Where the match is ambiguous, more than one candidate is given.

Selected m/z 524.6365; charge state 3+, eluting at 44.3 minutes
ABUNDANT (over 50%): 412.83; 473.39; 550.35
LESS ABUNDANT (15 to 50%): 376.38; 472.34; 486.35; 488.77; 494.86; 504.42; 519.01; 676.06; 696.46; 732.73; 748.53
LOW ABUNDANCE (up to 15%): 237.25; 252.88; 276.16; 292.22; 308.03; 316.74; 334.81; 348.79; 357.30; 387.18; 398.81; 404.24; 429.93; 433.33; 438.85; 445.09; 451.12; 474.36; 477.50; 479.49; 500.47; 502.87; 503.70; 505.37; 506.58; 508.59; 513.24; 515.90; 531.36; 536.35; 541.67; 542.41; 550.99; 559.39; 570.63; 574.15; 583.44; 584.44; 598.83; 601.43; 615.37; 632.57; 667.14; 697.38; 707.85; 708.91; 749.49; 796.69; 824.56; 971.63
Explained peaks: y1 +K(tmt) at 376.38; y2 +P at 473.39; y3 +Q at 601.43; y4 +F at 748.53; y5 2+ +Q at 438.85; y7 2+ +SH at 550.99; y8 2+ +E at 615.37; b2 +(tmt)-IE at 472.34; b3 +S at 559.39; b4 +H at 696.46; b4 2+ at 348.79; b5 +Q at 824.56; b5 2+ at 412.83; b6 +F at 971.63; b6 2+ at 486.35; b7 2+ +Q at 550.35; b8 2+ +P at 598.83; y3-H2O at 583.44; y3-NH3 at 584.44; a3 at 531.36; prec-H2O 3+ at 519.01; y2 isotope at 474.36; b4 isotope at 697.38; y4 isotope at 749.49
Top candidate: (tmt)-IESHQFQPK(tmt)
Posterior probability: 99%
Precursor error: +0.2 ppm; Bond coverage: 8 of 8; Source protein: F-actin-capping protein subunit alpha-1 (CAPZA1, P52907); Protein positions: 158-166; Protein's organism: Homo sapiens; Neutral mass: 1570.888 Da; Termini: one end was not made by the enzyme; Order taken from the database: none

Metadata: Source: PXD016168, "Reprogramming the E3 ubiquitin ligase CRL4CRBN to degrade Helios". organism=Homo sapiens. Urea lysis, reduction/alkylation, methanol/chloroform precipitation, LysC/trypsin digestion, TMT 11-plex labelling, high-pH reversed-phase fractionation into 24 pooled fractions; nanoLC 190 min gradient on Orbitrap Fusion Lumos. Proteolysis was carried out with trypsin. Mass spectrometer: Orbitrap Fusion Lumos. Fragmentation method: CID. Expect fragment mass errors of up to 0.5 m/z.